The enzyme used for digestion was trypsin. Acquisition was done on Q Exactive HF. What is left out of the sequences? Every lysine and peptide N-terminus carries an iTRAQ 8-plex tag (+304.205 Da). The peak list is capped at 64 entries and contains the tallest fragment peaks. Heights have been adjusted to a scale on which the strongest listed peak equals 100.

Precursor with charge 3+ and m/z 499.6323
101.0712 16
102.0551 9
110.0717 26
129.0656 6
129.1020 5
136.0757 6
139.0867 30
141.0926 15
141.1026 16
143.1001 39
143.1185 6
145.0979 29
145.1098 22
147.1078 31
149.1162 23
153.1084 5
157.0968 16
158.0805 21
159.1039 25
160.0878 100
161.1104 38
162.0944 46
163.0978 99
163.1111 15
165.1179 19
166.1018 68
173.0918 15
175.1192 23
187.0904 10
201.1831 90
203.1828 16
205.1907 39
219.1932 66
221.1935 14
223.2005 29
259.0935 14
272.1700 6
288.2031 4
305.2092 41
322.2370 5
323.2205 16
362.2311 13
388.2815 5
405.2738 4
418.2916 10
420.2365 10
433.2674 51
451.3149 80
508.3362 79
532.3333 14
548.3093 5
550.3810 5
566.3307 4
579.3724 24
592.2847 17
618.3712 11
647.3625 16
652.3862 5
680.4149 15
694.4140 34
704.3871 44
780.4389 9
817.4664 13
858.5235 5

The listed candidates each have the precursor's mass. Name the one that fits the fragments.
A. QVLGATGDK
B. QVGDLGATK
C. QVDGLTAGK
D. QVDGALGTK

Answer: C

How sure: 99%
Ion assignments: 451.3149 y1+; 508.3362 y2+; 579.3724 y3+; 680.4149 y4+; 433.2674 b1+; 532.3333 b2+; 647.3625 b3+; 704.3871 b4+; 817.4664 b5+; 405.2738 a1+; 101.0712 Q immonium; 305.2092 intact tag